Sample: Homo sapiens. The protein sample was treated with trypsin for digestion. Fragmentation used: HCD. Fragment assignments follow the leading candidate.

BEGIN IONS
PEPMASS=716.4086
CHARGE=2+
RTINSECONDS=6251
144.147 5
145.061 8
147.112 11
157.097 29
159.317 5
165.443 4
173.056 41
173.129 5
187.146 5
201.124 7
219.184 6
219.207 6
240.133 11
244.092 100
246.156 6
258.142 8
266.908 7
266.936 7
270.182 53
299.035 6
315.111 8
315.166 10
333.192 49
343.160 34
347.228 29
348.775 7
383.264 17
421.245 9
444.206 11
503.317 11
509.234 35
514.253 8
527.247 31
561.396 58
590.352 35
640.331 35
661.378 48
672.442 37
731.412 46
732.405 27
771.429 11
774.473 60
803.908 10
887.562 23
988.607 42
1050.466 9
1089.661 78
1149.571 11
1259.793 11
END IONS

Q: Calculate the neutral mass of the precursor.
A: 1430.803 Da. Working: subtract the proton mass 1.00728 from the m/z, then multiply by 2.

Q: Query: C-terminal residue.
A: It is lysine (K).

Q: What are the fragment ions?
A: 147.112 y1+ +K | 347.228 y3+ +SI | 503.317 y5+ +GV | 590.352 y6+ +S | 661.378 y7+ +A | 774.473 y8+ +I | 887.562 y9+ +L | 988.607 y10+ +T | 1089.661 y11+ +T | 173.056 b1+ +[Carbamyl]-E | 244.092 b2+ +A | 343.160 b3+ +V | 444.206 b4+ +T | 771.429 b7+ +TLI | 527.247 b5-H2O+ | 640.331 b6-H2O+ | 145.061 a1+ | 315.166 a3+ | 157.097 GV internal | 173.129 VT-CO internal | 201.124 VT internal

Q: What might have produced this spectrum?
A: {"[Carbamyl]-EAVTTLIASGVSIK": "confident"}

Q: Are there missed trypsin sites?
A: Zero.